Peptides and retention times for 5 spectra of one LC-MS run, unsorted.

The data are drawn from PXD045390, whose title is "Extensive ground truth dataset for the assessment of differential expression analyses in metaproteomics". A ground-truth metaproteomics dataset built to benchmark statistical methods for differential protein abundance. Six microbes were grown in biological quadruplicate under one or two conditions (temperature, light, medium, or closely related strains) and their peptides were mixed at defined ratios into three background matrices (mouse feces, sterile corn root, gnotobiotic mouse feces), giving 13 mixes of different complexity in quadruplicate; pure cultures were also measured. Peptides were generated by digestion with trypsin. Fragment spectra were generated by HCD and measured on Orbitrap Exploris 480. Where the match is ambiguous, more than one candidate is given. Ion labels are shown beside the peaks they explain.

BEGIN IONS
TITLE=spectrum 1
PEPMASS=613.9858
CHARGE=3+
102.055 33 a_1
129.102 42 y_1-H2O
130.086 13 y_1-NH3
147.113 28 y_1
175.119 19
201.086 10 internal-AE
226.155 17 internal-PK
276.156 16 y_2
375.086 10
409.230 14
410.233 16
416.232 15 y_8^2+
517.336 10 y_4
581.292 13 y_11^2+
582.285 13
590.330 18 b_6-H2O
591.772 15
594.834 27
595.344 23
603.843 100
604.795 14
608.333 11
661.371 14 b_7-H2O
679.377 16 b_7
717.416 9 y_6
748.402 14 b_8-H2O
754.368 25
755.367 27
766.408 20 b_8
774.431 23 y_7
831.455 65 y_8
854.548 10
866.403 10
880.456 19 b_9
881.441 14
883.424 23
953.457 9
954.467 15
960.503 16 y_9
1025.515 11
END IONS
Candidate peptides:
#1 EGPKPVASNEGGAEKIEK - 99%
Recorded at 37.4 min

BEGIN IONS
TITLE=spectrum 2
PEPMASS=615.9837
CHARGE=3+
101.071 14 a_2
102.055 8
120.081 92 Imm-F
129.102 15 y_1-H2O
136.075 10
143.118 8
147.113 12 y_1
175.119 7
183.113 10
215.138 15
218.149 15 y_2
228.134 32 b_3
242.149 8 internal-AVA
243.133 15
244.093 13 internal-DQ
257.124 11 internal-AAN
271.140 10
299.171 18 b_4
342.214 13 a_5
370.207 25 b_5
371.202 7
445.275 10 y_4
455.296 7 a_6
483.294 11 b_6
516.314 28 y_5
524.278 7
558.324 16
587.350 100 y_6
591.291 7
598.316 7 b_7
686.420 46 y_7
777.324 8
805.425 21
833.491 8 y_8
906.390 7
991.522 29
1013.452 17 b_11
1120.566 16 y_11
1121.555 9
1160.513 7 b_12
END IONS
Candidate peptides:
#1 GAVAALDQGDDFVAANIAK - 99%
Recorded at 99.4 min

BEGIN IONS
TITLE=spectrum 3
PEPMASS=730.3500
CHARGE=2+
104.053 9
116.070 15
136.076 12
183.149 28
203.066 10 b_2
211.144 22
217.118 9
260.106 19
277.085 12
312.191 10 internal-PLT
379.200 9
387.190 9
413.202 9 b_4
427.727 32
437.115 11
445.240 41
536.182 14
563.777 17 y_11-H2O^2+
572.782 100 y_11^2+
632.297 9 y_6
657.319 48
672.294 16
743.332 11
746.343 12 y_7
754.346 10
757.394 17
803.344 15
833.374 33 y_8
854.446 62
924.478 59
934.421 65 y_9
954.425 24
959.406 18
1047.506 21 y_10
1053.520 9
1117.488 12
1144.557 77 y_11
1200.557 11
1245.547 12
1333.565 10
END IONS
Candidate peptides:
#1 SDIPLTSNGEEAAR - 90%
Looks chimeric with: RDDDAVATDMTAAPPAASQQR, charge 3, m/z 729.67; its peaks: b_6 672.294, b_7 743.332, y_7 757.394, y_8 854.446, b_9 959.406, b_13 1333.565
Recorded at 59.7 min

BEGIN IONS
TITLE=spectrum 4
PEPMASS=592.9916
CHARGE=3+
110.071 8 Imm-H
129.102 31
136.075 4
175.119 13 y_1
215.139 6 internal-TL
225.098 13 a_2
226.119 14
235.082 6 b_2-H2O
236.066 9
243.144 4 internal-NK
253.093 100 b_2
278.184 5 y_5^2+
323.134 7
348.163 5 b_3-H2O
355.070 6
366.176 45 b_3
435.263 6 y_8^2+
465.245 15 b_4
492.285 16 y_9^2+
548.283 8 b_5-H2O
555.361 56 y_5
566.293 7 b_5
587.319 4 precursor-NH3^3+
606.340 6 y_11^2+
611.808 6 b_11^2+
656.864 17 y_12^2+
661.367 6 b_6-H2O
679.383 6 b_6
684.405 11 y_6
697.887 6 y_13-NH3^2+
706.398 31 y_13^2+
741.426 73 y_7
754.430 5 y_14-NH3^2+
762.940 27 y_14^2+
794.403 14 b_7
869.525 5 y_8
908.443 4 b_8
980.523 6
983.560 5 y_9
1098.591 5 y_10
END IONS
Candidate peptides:
#1 DHIVTLDNKGEPALVR - 99%
Recorded at 65.3 min

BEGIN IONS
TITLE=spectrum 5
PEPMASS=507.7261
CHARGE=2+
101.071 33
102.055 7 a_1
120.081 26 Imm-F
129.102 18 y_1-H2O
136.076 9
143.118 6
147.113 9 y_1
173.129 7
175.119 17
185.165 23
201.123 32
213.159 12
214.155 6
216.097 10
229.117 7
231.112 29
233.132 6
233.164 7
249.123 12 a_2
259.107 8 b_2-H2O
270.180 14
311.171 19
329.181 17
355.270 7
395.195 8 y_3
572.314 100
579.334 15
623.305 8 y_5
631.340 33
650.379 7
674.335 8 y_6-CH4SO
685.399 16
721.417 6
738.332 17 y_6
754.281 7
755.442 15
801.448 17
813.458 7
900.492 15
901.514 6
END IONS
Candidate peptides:
#1 EFDDLM(+15.99)TK - 99%
Recorded at 64.4 min